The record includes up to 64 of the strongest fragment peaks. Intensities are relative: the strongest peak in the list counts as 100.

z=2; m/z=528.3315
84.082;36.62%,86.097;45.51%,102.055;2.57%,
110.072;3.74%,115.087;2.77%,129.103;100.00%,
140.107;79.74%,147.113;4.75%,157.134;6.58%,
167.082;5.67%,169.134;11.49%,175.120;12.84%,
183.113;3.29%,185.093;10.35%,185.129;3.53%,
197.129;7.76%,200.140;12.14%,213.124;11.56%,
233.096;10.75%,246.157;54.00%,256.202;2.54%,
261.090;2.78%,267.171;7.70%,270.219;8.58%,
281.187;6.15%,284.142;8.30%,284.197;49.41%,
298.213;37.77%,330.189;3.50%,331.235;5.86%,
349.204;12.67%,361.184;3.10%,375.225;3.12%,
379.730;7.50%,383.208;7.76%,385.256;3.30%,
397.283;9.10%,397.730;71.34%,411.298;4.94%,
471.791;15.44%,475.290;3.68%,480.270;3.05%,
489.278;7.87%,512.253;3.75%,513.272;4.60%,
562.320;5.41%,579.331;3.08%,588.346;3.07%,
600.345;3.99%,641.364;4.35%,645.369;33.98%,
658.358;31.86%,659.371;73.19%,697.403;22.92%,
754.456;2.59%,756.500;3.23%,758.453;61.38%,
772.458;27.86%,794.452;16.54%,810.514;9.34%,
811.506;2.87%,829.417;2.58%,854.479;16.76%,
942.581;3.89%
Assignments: [(175.120, "y1 +R"), (246.157, "y2 +A"), (361.184, "y3 +D"), (489.278, "y4 +K"), (588.346, "y5 +V"), (645.369, "y6 +G"), (758.453, "y7 +L"), (379.730, "y7^2+"), (942.581, "y8 +K(+56.03)"), (471.791, "y8^2+"), (298.213, "b2 +LK(+56.03)"), (411.298, "b3 +L"), (284.197, "b5^2+ +GV"), (810.514, "b7 +KD"), (281.187, "b2-17"), (270.219, "a2"), (84.082, "imm K-17"), (86.097, "imm L/I")]
Rank 1: LK(+56.03)LGVKDAR
Estimated confidence: probable
Molecular formula: C47H86N14O13; Theoretical neutral mass: 1054.6499 Da; Bond coverage: 8 of 8; Protein: Polymerase delta-interacting protein 3 (POLDIP3, Q9BY77); Measured neutral mass: 1054.648 Da

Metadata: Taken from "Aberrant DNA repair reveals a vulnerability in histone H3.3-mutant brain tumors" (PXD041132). The analysed material came from Homo sapiens. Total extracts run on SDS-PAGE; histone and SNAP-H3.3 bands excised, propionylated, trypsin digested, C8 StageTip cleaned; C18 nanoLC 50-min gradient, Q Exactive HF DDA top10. Sample conditions: strain: U2OS; material: cells (histone gel bands from total extract). Digest: trypsin. Mass spectrometer Q Exactive HF, fragmentation HCD.